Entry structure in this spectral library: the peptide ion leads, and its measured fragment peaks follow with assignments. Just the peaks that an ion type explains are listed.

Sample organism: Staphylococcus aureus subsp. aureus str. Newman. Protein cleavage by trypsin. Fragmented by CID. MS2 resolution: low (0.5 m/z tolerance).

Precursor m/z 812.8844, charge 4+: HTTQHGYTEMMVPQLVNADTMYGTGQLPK
1193.92  18 = b21 2+; 1128.34  10 = b20 2+; 1077.91  8 = b19 2+; 1020.32  7 = b18 2+; 1002.80  46 = b27 3+; 994.59  7 = y9; 965.07  11 = b26 3+ or y26-NH3 3+; 927.44  17 = b16 2+; 908.01  11 = y17-H2O 2+; 878.19  21 = b15 2+
863.57  20 = y8; 821.58  14 = b14 2+; 795.58  29 = y15-H2O 2+; 757.33  13 = b13 2+; 752.66  18 = b20 3+; 708.97  100 = b12 2+; 701.65  8 = y7 13C; 700.49  22 = y7; 698.61  10 = y13 2+; 680.58  20 = b18 3+
659.49  34 = b11 2+; 643.45  7 = y6; 593.93  21 = b10 2+; 432.40  8 = y8 2+
Probability: 0.99

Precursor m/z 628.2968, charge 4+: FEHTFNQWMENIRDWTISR
905.45  3 = b7 13C; 904.48  7 = b7; 804.13  64 = y12 2+; 789.84  11 = b12 2+; 776.42  4 = b6; 711.04  100 = y11 2+; 645.54  42 = y10 2+; 580.98  13 = y9 2+; 545.61  10 = b8 2+; 536.55  8 = y12 3+
375.19  3 = y3
Probability: 0.99